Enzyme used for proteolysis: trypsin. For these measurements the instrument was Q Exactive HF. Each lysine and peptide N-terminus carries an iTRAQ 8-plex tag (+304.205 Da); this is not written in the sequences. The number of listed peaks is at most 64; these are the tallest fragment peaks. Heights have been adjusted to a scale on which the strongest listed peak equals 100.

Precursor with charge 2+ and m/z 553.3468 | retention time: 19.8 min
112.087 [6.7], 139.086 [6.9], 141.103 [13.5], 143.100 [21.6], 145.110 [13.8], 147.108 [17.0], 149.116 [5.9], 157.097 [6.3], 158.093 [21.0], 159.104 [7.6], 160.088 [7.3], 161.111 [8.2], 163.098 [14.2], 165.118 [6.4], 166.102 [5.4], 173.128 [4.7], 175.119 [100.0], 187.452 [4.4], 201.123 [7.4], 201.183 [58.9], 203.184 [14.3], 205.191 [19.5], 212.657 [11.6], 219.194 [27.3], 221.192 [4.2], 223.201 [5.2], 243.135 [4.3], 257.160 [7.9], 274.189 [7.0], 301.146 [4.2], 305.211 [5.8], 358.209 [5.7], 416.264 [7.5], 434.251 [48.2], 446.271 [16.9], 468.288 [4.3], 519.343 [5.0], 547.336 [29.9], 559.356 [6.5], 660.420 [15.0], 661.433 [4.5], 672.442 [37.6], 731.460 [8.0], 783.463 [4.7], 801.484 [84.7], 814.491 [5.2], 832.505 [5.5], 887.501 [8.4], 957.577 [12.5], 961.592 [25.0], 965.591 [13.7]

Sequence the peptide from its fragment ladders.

The 2+ precursor ion, m/z 553.3468, has neutral mass 1104.679 Da.

Take water plus a proton (19.018) as the start and read the y series from the C-terminus:
y1 175.119: +156.101 = R
y2 274.189: +99.070 = V
y4 446.271: +172.082 = a gap consistent with A + T
y5 559.356: +113.085 = L/I
y6 672.442: +113.086 = L/I
From the last y ion to the whole peptide (MH+): 433.24 = E with the terminal +304.21

We read the b series from the N-terminus, starting from a proton (1.007):
b1 434.251: +433.244 = E with the terminal +304.21
b2 547.336: +113.085 = L/I
b3 660.420: +113.084 = L/I
b4 731.460: +71.040 = A
b5 832.505: +101.045 = T
Final b -> MH+ less water: 255.17 = a gap consistent with R + V

Match: ELIATVR, calculated mass 1104.681 Da. The ladders do not distinguish L from I.

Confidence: very strong
Marked peaks:
ion	m/z
imm. R-NH3	112.087
y1-NH3	158.093
TV-CO internal	173.128
y1	175.119
TV internal	201.123
y2-NH3	257.160
y2	274.189
tag ion	305.211
y3-NH3	358.209
b1	434.251
y4	446.271
a2	519.343
b2	547.336
y5	559.356
b3	660.420
y6	672.442
b4	731.460
b5-H2O	814.491
b5	832.505